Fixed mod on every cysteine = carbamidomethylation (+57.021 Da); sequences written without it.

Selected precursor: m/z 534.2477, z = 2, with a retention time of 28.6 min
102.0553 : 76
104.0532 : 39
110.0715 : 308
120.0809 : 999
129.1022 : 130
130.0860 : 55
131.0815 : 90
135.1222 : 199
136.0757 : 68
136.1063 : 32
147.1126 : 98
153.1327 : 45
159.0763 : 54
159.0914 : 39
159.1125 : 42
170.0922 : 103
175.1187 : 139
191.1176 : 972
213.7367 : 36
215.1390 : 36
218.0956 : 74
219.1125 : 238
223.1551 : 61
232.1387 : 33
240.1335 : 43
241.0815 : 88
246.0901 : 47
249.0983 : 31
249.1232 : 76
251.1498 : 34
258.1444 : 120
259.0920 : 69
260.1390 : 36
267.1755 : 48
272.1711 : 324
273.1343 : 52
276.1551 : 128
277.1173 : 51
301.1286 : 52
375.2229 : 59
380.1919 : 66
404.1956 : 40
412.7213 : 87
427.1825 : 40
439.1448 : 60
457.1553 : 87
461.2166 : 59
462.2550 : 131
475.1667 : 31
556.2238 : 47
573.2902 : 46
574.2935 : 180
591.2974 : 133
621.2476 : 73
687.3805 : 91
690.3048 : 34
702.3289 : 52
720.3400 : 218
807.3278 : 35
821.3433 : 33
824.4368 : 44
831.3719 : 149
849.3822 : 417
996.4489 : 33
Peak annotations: y1 147.1126, y2 276.1551, y3 375.2229, y4 462.2550, y5 591.2974, y6 720.3400, y7 849.3822, y8 996.4489, b2 219.1125, y1-H2O 129.1022, y1-NH3 130.0860, y2-H2O 258.1444, y5-H2O 573.2902, y6-H2O 702.3289, y7-H2O 831.3719, a2 191.1176, int(EE-H2O) 241.0815, int(FE-CO) 249.1232, int(EE) 259.0920, int(FE) 277.1173, int(EEES) 475.1667, imm. E 102.0553, imm. F 120.0809
Peptide: AFEEESVEK
Chance of being right: 99%
Modified residues: none
Molecular formula: C46H70N10O19
Monoisotopic mass: 1066.4819 Da
Error: -1.0 ppm
Intensity explained: 59%
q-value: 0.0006
Neutral mass: 1066.481 Da
Residues whose order the peaks leave open: none

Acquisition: The sample was sourced from Mus musculus. Conditions of this sample: treatment: pulsed SILAC heavy lysine diet. Digestion was done with trypsin. Fragmentation = HCD.